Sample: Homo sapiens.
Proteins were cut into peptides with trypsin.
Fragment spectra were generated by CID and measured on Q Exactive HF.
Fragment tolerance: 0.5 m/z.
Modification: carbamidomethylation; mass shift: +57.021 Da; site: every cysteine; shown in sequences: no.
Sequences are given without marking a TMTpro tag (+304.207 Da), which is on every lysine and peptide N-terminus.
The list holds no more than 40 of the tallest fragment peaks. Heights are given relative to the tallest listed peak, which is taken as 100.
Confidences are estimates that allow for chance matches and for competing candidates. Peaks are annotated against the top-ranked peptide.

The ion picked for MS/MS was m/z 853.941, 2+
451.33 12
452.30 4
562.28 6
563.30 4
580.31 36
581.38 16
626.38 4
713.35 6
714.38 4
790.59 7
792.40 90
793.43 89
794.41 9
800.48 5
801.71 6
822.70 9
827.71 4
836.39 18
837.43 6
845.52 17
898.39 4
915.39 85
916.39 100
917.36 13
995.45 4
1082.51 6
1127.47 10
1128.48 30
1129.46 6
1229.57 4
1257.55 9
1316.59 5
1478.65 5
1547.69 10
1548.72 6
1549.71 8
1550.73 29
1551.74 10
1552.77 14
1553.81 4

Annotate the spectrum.
792.40 y4 | 915.39 b6 | 580.31 y2 | 581.38 y2 isotope | 451.33 y1 | 1127.47 b8 | 713.35 b4 | 562.28 y2-H2O | 800.48 b5 | 452.30 y1 isotope | 995.45 b7-NH3 | 898.39 b6-NH3 | 626.38 b3

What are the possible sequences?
{"SSFSSDPDEK": "almost certain, 99%"}